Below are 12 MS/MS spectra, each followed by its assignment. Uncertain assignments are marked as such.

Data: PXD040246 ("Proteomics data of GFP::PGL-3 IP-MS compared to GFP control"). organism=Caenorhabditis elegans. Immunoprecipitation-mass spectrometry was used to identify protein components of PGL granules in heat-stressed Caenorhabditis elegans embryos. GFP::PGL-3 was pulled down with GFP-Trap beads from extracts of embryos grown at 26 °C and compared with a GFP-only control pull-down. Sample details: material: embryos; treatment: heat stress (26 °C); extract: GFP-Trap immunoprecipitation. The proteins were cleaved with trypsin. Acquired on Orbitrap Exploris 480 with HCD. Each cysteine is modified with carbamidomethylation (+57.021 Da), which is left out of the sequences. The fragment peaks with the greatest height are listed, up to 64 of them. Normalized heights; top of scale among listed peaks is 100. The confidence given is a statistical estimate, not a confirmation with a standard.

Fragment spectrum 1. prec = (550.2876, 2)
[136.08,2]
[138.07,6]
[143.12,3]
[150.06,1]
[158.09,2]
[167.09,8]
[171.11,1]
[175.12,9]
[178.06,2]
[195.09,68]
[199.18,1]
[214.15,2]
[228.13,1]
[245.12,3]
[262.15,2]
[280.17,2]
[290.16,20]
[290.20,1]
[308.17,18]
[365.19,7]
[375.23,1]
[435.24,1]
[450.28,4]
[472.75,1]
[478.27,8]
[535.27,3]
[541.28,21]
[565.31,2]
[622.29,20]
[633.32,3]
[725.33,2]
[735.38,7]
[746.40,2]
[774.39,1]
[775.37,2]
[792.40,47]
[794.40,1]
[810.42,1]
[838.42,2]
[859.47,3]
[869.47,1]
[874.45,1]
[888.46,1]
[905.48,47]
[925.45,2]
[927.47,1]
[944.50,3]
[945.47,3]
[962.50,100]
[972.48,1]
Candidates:
1. AHVAVLSCSR (50%)
2. HAVAVLSCSR (40%)
These differ by one swap of neighbours.
Annotated peaks (top candidate): y(1)+ at 175.12, y(2)+ at 262.15, y(5)+ at 622.29, y(7)+ at 792.40, b(3)+ at 308.17, b(5)+ at 478.27, b(8)+ at 838.42, b(9)+ at 925.45, y(1)-NH3+ at 158.09, y(2)-NH3+ at 245.12, y(7)-H2O+ at 774.39, y(7)-NH3+ at 775.37, y(8)-NH3+ at 874.45, b(3)-H2O+ at 290.16, a(3)+ at 280.17, a(5)+ at 450.28, precursor-H2O++ at 541.28

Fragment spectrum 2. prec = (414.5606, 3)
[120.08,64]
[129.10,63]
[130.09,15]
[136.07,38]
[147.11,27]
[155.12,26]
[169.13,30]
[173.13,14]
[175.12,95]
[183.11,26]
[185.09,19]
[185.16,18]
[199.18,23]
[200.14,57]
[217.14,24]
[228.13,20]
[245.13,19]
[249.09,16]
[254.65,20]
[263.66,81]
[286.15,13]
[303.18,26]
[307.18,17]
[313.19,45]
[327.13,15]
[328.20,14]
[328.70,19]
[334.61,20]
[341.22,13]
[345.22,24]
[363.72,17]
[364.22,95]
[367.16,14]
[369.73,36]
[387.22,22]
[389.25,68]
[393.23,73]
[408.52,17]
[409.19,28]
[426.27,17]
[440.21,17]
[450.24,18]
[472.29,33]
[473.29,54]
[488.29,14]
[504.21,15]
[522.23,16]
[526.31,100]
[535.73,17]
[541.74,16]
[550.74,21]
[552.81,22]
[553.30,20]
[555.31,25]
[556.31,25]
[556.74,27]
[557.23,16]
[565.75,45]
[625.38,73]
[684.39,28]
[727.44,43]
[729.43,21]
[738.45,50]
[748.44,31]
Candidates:
1. M[Oxidation]ENIIVHTIR (99%)
Formula: C53H92N16O16S; Source protein: mRNA transport homolog 4 (mtr-4, Q23223); Protein positions: 80-89; Order not fixed by the main ion series: M1-N3, T8-I9
Annotated peaks: y(1)+ at 175.12, y(3)+ at 389.25, y(4)+ at 526.31, y(4)++ at 263.66, y(5)+ at 625.38, y(5)++ at 313.19, y(6)+ at 738.45, y(6)++ at 369.73, y(7)++ at 426.27, b(4)+ at 504.21, y(4)-H2O++ at 254.65, b(3)-CH4SO+ at 327.13, b(4)-CH4SO+ at 440.21, a(2)+ at 249.09, precursor-CH4SO+++ at 393.23, internal NII at 341.22

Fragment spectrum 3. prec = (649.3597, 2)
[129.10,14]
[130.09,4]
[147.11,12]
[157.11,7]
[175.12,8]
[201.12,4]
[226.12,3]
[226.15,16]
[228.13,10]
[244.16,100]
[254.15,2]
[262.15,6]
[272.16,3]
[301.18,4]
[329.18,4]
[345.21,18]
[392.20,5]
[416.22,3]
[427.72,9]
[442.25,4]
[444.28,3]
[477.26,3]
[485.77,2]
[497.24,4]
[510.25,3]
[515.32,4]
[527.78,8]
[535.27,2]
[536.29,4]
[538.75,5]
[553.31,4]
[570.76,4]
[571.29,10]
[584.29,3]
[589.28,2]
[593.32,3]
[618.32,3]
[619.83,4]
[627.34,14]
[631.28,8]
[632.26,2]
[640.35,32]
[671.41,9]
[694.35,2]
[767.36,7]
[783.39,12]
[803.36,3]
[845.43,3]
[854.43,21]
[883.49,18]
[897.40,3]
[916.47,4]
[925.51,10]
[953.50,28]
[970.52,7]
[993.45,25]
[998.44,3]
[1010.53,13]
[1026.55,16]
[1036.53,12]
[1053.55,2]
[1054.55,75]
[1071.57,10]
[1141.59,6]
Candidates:
1. RPVAETEAVTPK (99%)
Formula: C56H96N16O19; Source protein: 26S rRNA (cytosine-C(5))-methyltransferase nsun-1 (nsun-1, Q9TYV5); Protein positions: 28-39; Order not fixed by the main ion series: P2-E5, T6-E7
Annotated peaks: y(1)+ at 147.11, y(2)+ at 244.16, y(3)+ at 345.21, y(4)+ at 444.28, y(5)+ at 515.32, y(11)+ at 1141.59, b(5)+ at 553.31, b(7)+ at 783.39, b(7)++ at 392.20, b(8)+ at 854.43, b(8)++ at 427.72, b(9)+ at 953.50, b(9)++ at 477.26, b(10)+ at 1054.55, b(10)++ at 527.78, y(1)-H2O+ at 129.10, y(1)-NH3+ at 130.09, y(2)-H2O+ at 226.15, b(5)-NH3+ at 536.29, b(10)-H2O+ at 1036.53, a(9)+ at 925.51, a(10)+ at 1026.55, precursor-H2O++ at 640.35, internal VT at 201.12, internal AVT at 272.16

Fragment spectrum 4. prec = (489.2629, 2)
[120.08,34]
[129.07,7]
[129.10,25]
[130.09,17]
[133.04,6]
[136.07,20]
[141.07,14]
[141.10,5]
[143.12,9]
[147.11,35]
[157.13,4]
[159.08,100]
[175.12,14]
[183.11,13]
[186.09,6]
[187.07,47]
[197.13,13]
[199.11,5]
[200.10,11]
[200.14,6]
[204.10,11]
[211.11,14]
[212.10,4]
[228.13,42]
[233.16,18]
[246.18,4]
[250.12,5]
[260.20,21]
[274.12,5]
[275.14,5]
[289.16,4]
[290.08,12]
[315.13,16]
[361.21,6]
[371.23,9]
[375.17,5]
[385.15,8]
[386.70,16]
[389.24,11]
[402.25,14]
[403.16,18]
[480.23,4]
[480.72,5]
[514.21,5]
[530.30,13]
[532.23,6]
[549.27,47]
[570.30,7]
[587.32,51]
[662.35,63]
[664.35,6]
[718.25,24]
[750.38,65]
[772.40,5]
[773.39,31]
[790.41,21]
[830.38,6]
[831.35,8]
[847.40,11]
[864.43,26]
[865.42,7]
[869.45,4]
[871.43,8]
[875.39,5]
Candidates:
1. LNYGQLNR (99%)
Formula: C42H68N14O13; Source protein: Condensin-2 complex subunit kle-2 (kle-2, P34341); Protein positions: 186-193; Order not fixed by the main ion series: none
Annotated peaks: y(1)+ at 175.12, y(2)+ at 289.16, y(3)+ at 402.25, y(4)+ at 530.30, y(5)+ at 587.32, y(6)+ at 750.38, y(7)+ at 864.43, b(2)+ at 228.13, y(5)-NH3+ at 570.30, y(7)-NH3+ at 847.40, b(2)-NH3+ at 211.11, a(2)+ at 200.14, Y immonium at 136.07

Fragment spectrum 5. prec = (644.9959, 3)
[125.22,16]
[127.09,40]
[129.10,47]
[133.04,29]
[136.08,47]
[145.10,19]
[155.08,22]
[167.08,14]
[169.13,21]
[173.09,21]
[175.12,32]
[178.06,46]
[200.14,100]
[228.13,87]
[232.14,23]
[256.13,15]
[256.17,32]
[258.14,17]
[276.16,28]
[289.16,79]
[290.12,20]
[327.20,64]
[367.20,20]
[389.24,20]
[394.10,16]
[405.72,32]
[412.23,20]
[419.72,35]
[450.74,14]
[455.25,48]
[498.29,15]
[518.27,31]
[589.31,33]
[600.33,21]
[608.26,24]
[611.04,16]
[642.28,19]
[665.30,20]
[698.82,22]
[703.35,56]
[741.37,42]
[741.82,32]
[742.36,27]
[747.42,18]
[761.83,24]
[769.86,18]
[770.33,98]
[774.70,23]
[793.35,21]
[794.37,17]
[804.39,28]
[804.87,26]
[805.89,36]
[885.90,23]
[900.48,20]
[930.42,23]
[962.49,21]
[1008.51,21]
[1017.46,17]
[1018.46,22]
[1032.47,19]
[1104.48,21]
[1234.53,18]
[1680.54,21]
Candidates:
1. NLVVTATTTNNTNATNAGR (99%)
Formula: C77H133N27O31; Source protein: Pharyngeal muscle protein 2 (phm-2, O62203); Protein positions: 915-933; Order not fixed by the main ion series: N1-L2, V4-T9, T15-A17
Annotated peaks: y(1)+ at 175.12, y(2)+ at 232.14, y(5)+ at 518.27, y(6)+ at 589.31, y(7)+ at 703.35, y(8)+ at 804.39, y(10)+ at 1032.47, b(2)+ at 228.13, b(3)+ at 327.20, a(2)+ at 200.14

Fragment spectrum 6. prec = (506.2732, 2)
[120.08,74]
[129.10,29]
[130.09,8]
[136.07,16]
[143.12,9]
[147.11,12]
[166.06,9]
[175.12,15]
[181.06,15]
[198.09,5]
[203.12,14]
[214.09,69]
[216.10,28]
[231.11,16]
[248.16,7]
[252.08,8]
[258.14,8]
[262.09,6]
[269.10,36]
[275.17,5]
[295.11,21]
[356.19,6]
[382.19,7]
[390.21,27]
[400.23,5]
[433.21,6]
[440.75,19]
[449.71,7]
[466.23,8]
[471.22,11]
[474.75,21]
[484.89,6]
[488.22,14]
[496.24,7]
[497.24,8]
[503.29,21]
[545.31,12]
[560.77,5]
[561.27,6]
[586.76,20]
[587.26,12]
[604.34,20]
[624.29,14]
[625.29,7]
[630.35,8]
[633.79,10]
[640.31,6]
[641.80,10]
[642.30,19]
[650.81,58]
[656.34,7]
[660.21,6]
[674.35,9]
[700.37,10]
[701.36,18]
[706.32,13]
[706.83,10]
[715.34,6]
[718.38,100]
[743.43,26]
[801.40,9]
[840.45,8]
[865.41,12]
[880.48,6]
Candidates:
1. MHLNQIQK (99%)
Formula: C43H74N14O12S; Source protein: Eukaryotic translation initiation factor 3 subunit A (egl-45, P34339); Protein positions: 204-211; Order not fixed by the main ion series: none
Annotated peaks: y(1)+ at 147.11, y(2)+ at 275.17, y(5)+ at 630.35, y(6)+ at 743.43, y(7)+ at 880.48, y(7)++ at 440.75, b(2)+ at 269.10, b(3)+ at 382.19, b(4)+ at 496.24, b(5)+ at 624.29, b(7)+ at 865.41, b(7)++ at 433.21, y(1)-H2O+ at 129.10, y(1)-NH3+ at 130.09, y(2)-NH3+ at 258.14

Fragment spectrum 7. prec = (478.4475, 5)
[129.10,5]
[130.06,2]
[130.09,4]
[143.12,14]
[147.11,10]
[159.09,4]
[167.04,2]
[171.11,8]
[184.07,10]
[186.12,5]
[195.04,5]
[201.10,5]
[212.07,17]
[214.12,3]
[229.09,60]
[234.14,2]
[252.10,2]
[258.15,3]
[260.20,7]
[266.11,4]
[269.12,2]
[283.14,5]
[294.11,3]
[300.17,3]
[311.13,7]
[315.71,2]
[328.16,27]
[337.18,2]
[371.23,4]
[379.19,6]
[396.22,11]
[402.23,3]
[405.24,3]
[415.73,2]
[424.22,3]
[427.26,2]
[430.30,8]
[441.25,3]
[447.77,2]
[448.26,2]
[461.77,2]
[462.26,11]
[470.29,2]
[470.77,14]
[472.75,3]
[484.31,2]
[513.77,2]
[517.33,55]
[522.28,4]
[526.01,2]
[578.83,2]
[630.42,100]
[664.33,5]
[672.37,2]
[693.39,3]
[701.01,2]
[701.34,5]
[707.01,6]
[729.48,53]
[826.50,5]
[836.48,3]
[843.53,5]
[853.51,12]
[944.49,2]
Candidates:
1. VAVQDDRFDWLVNHYKPASK (90%)
Formula: C109H162N30O31; Source protein: Obg-like ATPase 1 (ola-1, P91917); Protein positions: 63-82; Order not fixed by the main ion series: V1-A2, D5-W10, Y15-K16, P17-A18
Annotated peaks: y(1)+ at 147.11, y(2)+ at 234.14, y(4)+ at 402.23, y(6)+ at 693.39, y(7)++ at 415.73, y(8)+ at 944.49, y(8)++ at 472.75, y(9)++ at 522.28, y(10)++ at 578.83, y(16)+++ at 664.33, y(17)+++ at 707.01, b(2)+ at 171.11, y(1)-H2O+ at 129.10, y(1)-NH3+ at 130.09, y(9)-NH3++ at 513.77, a(2)+ at 143.12, W immonium at 159.09

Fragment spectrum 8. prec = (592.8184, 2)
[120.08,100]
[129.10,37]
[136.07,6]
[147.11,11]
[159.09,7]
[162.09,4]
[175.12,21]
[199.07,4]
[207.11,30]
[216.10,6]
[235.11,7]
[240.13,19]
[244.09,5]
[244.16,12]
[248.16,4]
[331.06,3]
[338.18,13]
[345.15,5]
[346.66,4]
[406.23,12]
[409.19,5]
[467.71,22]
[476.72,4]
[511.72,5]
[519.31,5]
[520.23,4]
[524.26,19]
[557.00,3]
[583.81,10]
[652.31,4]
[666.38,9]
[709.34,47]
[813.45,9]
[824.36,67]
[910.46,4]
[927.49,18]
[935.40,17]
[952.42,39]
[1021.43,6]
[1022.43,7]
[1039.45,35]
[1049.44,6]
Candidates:
1. EKNFFIGTTK (99%)
Formula: C55H85N13O16; Source protein: Actin-related protein 4 (swsn-6, Q9N4N4); Protein positions: 71-80; Order not fixed by the main ion series: E1-K2, G7-T8
Annotated peaks: y(1)+ at 147.11, y(2)+ at 248.16, y(4)+ at 406.23, y(5)+ at 519.31, y(6)+ at 666.38, y(7)+ at 813.45, y(8)+ at 927.49, y(1)-H2O+ at 129.10, y(8)-NH3+ at 910.46, b(2)-H2O+ at 240.13, precursor-H2O++ at 583.81, internal NFF at 409.19, F immonium at 120.08

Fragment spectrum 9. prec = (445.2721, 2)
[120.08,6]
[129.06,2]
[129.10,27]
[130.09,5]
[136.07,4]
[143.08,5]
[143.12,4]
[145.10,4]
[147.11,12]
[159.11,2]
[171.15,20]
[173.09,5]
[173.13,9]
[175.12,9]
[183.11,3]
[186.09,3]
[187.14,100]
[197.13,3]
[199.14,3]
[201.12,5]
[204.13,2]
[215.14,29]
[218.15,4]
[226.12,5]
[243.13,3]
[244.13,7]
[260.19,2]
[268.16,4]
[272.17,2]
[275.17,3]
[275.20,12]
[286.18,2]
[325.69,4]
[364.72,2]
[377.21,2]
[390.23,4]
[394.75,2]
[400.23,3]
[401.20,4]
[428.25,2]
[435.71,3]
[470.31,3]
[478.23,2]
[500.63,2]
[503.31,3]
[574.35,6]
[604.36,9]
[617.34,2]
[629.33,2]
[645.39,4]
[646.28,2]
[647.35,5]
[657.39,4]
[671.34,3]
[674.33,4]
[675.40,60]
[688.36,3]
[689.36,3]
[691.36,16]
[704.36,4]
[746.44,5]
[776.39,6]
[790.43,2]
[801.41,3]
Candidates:
1. TIATLDKK (99%)
Formula: C39H72N10O13; Source protein: Mitotic chromosome and X-chromosome-associated protein mix-1 (mix-1, Q09591); Protein positions: 1033-1040; Order not fixed by the main ion series: none
Annotated peaks: y(1)+ at 147.11, y(2)+ at 275.20, y(3)+ at 390.23, y(4)+ at 503.31, y(5)+ at 604.36, y(6)+ at 675.40, y(7)++ at 394.75, b(2)+ at 215.14, b(3)+ at 286.18, y(1)-H2O+ at 129.10, y(1)-NH3+ at 130.09, y(6)-H2O+ at 657.39, b(2)-H2O+ at 197.13, b(3)-H2O+ at 268.16, a(2)+ at 187.14, internal AT-CO at 145.10, internal AT at 173.09, internal DK at 244.13, internal ATLD at 401.20

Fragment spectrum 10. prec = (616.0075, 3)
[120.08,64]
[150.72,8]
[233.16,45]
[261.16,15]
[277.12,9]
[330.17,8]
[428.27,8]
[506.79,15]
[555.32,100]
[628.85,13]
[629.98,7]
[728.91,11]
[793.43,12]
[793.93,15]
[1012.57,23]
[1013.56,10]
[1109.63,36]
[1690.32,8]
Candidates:
1. LFESLFPPGKLEEIAR (90%)
Formula: C87H136N20O24; Source protein: Helicase ATP-binding domain-containing protein (drh-3, Q93413); Protein positions: 54-69; Order not fixed by the main ion series: L1-F2, S4-L5, P8-R16
Annotated peaks: y(9)+ at 1012.57, y(9)++ at 506.79, y(10)+ at 1109.63, y(10)++ at 555.32, y(11)++ at 628.85, y(13)++ at 728.91, y(14)++ at 793.43, b(2)+ at 261.16, a(2)+ at 233.16, internal FE at 277.12, internal ESL at 330.17, F immonium at 120.08, y(14)++ iso1 at 793.93

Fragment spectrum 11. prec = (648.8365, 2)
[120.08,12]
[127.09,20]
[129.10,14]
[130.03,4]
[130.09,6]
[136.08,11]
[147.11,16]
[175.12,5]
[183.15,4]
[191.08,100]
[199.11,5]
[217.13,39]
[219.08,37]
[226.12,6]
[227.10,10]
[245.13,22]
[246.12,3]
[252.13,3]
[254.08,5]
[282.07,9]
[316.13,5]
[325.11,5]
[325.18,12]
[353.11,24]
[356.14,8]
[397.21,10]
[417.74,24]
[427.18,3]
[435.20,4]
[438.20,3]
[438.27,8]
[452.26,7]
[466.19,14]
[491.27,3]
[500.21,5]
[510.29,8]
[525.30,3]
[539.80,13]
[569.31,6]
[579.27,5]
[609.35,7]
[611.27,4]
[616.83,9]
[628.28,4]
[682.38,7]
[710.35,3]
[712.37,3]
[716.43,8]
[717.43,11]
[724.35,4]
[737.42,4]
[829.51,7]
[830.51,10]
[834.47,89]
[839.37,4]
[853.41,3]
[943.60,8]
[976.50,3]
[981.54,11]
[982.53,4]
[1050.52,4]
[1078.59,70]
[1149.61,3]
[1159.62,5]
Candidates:
1. M[Oxidation]APFPQVISYK (99%)
Formula: C61H93N13O16S; Source protein: Uncharacterized protein C45G9.5 (C45G9.5, Q09278); Protein positions: 69-79; Order not fixed by the main ion series: M1-A2, S9-Y10
Annotated peaks: y(1)+ at 147.11, y(3)+ at 397.21, y(4)+ at 510.29, y(5)+ at 609.35, y(6)+ at 737.42, y(7)+ at 834.47, y(7)++ at 417.74, y(8)+ at 981.54, y(8)++ at 491.27, y(9)+ at 1078.59, y(9)++ at 539.80, b(2)+ at 219.08, b(3)+ at 316.13, y(1)-H2O+ at 129.10, y(1)-NH3+ at 130.09, b(3)-CH4SO+ at 252.13, a(2)+ at 191.08, precursor-CH4SO++ at 616.83, internal PF-CO at 217.13, internal PQ at 226.12, internal PF at 245.13, internal PQV at 325.18, internal PQVI at 438.27, internal PFPQV at 569.31, F immonium at 120.08, Y immonium at 136.08

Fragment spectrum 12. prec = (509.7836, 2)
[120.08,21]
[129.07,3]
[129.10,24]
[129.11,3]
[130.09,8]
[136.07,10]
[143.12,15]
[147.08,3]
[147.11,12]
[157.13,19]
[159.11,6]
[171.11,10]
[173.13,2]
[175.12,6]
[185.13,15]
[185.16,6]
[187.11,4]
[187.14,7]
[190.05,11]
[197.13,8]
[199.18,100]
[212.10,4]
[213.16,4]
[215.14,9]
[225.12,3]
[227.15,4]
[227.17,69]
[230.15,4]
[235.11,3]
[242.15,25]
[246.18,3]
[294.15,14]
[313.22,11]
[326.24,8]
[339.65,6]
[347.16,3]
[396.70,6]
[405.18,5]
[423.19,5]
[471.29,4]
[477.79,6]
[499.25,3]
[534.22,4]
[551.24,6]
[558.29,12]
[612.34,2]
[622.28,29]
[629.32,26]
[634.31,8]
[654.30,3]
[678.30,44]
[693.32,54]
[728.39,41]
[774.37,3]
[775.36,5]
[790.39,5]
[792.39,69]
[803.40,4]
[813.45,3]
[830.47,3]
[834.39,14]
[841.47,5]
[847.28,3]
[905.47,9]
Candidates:
1. LLVAAQEM[Oxidation]K (99%)
Formula: C44H79N11O14S; Source protein: Probable methionine synthase (metr-1, Q09582); Protein positions: 635-643; Order not fixed by the main ion series: none
Annotated peaks: y(1)+ at 147.11, y(2)+ at 294.15, y(3)+ at 423.19, y(4)+ at 551.24, y(5)+ at 622.28, y(6)+ at 693.32, y(6)++ at 347.16, y(7)+ at 792.39, y(7)++ at 396.70, y(8)+ at 905.47, b(2)+ at 227.17, b(3)+ at 326.24, y(1)-H2O+ at 129.10, y(1)-NH3+ at 130.09, y(2)-CH4SO+ at 230.15, y(3)-H2O+ at 405.18, y(4)-NH3+ at 534.22, y(5)-CH4SO+ at 558.29, y(6)-CH4SO+ at 629.32, y(7)-CH4SO+ at 728.39, y(7)-H2O+ at 774.37, y(7)-NH3+ at 775.36, y(8)-CH4SO+ at 841.47, a(2)+ at 199.18, internal VA-CO at 143.12, internal VA at 171.11, internal LV-CO at 185.16, internal LV at 213.16, internal VAA at 242.15